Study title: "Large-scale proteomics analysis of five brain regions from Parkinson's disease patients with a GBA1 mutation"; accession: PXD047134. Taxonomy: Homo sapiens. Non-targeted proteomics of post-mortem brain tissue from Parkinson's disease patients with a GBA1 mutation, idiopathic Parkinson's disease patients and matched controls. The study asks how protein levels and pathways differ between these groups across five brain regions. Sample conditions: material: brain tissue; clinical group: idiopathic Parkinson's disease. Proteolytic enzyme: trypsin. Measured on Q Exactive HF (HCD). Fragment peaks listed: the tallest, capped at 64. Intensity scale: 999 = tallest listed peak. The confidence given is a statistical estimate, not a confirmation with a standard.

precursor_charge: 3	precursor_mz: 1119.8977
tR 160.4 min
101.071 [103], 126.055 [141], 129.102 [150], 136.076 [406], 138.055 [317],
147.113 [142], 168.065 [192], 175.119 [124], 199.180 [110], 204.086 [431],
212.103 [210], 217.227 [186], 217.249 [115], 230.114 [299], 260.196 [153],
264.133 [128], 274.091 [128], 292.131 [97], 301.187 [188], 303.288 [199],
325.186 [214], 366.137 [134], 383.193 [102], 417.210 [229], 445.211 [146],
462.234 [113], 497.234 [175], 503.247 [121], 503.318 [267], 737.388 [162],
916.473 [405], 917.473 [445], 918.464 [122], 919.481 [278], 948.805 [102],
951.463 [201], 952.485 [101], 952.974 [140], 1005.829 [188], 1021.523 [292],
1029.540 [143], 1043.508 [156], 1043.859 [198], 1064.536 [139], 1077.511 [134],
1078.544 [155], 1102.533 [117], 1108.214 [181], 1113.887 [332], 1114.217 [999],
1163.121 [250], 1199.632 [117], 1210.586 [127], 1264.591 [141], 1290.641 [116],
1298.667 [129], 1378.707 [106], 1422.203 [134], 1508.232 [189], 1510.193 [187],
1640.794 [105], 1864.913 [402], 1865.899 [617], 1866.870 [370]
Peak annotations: 147.113 = y1, 260.196 = y2, 503.318 = y5, 951.463 = y9, 917.473 = y17++, 952.974 = y18++, 1021.523 = y19++, 1163.121 = y22++, 1298.667 = y25++, 1378.707 = y26++, 1422.203 = y27++, 1508.232 = y29++, 1005.829 = y29+++, 230.114 = b2, 129.102 = y1-H2O, 1290.641 = y12-NH3, 212.103 = b2-H2O, 325.186 = b3-H2O, 383.193 = b4-NH3, 497.234 = b5-H2O, 101.071 = a1, 1113.887 = p-H2O+++, 1114.217 = p-NH3+++
Call: QTIGN[Deamidated]SC[Carbamidomethyl]GTIGLIHAVANNQDKLGFEDGSVLK
Reliability: 85%
Modifications: deamidation on N5 and carbamidomethylation on C7; Monoisotopic mass: 3356.6671 Da; Cleavages seen: 13 of 31; Observed mass: 3356.671 Da; Order not fixed by the main ion series: Q1-T2, G4-N5, G8-I10, G11-I13, V16-L23, G24-D27, G28-V30